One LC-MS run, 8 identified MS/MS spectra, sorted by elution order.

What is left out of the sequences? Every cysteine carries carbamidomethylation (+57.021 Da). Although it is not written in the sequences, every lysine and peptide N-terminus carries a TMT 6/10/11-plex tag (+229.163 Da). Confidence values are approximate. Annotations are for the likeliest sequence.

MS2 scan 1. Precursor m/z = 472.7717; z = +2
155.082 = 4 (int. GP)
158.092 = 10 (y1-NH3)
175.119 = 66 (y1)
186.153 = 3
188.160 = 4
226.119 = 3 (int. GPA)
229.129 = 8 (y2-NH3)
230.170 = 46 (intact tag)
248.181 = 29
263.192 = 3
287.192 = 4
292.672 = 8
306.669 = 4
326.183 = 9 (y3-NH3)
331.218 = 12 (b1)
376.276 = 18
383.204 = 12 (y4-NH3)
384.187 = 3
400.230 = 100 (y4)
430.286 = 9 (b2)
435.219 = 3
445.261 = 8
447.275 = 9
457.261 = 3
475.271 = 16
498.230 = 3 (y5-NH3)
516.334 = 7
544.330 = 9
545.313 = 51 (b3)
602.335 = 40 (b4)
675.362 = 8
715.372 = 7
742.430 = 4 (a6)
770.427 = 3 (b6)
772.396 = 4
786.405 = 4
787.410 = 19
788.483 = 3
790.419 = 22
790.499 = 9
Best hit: TVDGPAR
Assignment confidence: strong
Mods: only the fixed ones
Error: -0.1 ppm
Intensity explained: 65%
Residues whose order the peaks leave open: P5-A6

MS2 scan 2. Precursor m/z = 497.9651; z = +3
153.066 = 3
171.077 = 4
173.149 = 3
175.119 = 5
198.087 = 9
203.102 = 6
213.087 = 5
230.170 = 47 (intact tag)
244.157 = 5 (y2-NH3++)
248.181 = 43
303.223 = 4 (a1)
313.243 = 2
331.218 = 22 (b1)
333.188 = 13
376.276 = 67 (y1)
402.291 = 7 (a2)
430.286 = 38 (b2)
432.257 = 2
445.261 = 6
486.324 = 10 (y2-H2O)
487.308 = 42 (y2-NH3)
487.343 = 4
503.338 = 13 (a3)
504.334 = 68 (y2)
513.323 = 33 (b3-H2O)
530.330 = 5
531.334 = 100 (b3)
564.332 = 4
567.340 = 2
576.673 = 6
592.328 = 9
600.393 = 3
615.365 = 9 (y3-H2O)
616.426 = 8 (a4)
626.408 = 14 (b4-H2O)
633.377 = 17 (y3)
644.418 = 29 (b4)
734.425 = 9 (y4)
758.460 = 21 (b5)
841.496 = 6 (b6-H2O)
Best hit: TVTINTEQK
Assignment confidence: very strong
Mods: only the fixed ones
Error: +1.7 ppm
Intensity explained: 81%
Residues whose order the peaks leave open: none

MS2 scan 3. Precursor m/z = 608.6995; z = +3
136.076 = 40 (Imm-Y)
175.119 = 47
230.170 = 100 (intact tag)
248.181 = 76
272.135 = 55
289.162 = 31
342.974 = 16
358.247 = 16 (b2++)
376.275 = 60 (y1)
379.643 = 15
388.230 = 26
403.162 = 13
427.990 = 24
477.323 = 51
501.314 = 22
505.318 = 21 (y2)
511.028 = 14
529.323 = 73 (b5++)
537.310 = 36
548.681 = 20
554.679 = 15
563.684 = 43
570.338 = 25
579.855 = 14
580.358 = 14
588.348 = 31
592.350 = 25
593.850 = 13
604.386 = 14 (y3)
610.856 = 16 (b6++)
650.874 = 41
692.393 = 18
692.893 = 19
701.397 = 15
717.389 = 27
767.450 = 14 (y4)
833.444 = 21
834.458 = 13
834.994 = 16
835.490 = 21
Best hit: KQINDYVEK
Assignment confidence: very strong
Mods: only the fixed ones
Error: +0.3 ppm
Intensity explained: 30%
Residues whose order the peaks leave open: K1-Q2, I3-D5

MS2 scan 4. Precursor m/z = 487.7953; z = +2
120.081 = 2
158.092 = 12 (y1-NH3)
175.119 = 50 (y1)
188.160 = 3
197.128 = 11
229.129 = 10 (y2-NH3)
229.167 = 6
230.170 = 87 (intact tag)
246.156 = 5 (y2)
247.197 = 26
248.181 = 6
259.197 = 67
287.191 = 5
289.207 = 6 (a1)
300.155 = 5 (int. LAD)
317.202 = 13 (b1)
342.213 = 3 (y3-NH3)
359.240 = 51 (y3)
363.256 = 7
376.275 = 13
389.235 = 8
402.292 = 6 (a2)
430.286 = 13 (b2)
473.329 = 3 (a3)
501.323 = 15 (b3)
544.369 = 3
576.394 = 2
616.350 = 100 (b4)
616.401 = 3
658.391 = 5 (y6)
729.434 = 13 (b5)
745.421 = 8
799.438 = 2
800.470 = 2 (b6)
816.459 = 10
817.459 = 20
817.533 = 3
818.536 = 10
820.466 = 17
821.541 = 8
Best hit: SLADIAR
Assignment confidence: very strong
Mods: only the fixed ones
Error: +0.1 ppm
Intensity explained: 62%
Residues whose order the peaks leave open: none

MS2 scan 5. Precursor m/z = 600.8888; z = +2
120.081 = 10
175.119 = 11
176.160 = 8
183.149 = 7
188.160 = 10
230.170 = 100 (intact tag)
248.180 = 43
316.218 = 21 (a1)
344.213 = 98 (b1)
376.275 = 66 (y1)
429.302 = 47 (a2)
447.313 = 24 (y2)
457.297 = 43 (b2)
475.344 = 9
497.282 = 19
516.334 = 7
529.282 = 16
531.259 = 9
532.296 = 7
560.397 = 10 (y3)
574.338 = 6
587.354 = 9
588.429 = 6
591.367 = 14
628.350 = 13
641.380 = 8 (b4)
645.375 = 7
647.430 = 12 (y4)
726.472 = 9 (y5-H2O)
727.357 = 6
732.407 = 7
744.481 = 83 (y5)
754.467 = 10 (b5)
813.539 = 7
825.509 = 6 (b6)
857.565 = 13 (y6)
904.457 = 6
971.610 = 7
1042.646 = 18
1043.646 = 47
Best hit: NLPSLAK
Assignment confidence: very strong
Mods: only the fixed ones
Error: -1.1 ppm
Intensity explained: 64%
Residues whose order the peaks leave open: none

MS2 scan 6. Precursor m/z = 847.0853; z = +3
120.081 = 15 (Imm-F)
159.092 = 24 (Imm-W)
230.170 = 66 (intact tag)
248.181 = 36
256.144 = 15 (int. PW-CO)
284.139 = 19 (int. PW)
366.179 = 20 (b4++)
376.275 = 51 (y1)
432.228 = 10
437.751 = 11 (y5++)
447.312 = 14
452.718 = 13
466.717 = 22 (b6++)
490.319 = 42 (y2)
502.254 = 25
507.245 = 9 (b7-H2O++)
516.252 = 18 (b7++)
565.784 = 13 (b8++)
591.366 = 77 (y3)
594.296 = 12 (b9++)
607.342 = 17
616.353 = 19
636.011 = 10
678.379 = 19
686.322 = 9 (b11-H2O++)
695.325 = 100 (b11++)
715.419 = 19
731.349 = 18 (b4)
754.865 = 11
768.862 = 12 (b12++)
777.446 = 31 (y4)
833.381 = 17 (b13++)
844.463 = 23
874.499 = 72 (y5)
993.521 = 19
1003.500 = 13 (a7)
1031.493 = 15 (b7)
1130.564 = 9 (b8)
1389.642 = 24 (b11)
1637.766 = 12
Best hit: DRDDNSVVGSDFEPWTNK
Assignment confidence: very strong
Mods: only the fixed ones
Error: -2.0 ppm
Intensity explained: 75%
Residues whose order the peaks leave open: D1-D4, N5-S6, S10-D11

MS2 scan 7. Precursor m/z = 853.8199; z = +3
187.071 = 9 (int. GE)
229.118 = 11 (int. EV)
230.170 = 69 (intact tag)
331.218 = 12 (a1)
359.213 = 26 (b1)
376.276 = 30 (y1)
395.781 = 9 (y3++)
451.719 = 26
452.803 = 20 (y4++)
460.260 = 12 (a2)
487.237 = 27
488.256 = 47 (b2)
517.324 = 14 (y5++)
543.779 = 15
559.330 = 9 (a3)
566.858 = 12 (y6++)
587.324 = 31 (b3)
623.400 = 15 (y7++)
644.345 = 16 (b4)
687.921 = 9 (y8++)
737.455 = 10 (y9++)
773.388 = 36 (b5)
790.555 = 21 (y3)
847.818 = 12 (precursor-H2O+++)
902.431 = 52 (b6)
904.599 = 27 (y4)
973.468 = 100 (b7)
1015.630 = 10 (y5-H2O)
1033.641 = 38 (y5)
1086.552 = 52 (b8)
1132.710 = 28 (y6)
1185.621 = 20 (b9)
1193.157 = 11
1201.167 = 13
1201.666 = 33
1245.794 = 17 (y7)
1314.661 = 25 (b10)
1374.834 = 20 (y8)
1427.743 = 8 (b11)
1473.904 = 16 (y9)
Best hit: EEVGEEAIVELVENGKK
Assignment confidence: very strong
Mods: only the fixed ones
Error: -1.3 ppm
Intensity explained: 87%
Residues whose order the peaks leave open: G15-K16

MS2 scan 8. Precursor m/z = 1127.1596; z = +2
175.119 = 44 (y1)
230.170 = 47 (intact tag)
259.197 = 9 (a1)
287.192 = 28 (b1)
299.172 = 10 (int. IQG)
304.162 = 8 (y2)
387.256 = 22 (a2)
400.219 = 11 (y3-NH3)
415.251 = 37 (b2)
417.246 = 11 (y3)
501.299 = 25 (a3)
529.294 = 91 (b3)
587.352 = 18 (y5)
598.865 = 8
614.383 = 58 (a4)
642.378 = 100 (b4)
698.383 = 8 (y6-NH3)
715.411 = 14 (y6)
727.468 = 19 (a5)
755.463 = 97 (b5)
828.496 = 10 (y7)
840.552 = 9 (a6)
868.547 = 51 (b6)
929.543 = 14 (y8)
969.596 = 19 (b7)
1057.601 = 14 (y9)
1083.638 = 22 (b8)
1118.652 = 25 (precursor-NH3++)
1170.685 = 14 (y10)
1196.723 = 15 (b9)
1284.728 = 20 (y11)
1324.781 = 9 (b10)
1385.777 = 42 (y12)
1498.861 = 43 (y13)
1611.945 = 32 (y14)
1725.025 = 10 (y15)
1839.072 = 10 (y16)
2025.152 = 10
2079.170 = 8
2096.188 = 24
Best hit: GQNLLLTNLQTIQGILER
Assignment confidence: very strong
Mods: only the fixed ones
Error: -0.4 ppm
Intensity explained: 95%
Residues whose order the peaks leave open: G14-I15

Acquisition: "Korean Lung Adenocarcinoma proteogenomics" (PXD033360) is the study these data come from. The analysed material came from Homo sapiens. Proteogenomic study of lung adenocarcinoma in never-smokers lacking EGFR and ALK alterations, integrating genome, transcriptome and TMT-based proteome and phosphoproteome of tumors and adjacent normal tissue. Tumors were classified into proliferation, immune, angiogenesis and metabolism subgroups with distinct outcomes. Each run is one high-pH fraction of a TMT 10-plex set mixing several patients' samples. Sample details: material: lung tissue; clinical group: never-smoker lung adenocarcinoma without EGFR or ALK alteration; extract: tryptic peptides, high-pH reversed-phase fraction, global proteome; fraction: 21. The protease used was trypsin. Precursors were fragmented using HCD; instrument: Q Exactive.